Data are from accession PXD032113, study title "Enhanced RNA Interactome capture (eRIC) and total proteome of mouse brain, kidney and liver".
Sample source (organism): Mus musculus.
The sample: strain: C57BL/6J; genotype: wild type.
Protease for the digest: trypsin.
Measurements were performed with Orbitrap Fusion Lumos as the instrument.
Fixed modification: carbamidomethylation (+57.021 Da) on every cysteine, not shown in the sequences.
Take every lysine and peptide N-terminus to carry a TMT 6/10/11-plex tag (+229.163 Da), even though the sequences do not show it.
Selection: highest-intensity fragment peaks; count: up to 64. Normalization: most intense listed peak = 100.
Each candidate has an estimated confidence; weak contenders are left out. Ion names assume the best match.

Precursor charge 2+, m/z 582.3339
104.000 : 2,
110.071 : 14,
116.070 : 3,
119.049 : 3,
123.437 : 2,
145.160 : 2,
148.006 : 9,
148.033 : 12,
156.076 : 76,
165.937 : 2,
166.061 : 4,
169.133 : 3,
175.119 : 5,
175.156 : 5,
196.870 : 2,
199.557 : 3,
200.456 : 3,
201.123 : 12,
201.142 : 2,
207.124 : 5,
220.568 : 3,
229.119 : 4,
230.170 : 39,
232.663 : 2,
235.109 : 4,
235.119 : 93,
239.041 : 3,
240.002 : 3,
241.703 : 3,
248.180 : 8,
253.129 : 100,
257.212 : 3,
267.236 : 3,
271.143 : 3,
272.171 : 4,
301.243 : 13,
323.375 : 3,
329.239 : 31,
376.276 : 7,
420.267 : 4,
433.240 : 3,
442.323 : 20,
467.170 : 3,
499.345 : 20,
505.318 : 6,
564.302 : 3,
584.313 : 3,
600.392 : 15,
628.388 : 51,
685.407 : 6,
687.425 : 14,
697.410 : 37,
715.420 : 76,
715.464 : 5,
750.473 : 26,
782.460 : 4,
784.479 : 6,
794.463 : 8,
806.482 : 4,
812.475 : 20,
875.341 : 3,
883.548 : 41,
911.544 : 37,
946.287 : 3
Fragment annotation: 156.076 [y1 +H] | 253.129 [y2 +P] | 329.239 [b1 +V] | 442.323 [b2 +L] | 499.345 [b3 +G] | 628.388 [b4 +E] | 715.420 [b5 +S] | 812.475 [b6 +P] | 911.544 [b7 +V] | 235.119 [y2-H2O] | 697.410 [b5-H2O] | 794.463 [b6-H2O] | 301.243 [a1] | 600.392 [a4] | 687.425 [a5] | 784.479 [a6] | 883.548 [a7] | 110.071 [imm. H] | 230.170 [whole tag]
Match: VLGESPVPH - 0.99
Mods: only the fixed ones; Molecular formula: C50[13C]4H87N12[15N]O15; Error: -1.4 ppm; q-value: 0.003; Observed mass: 1162.653 Da; Specificity: one end was not made by the enzyme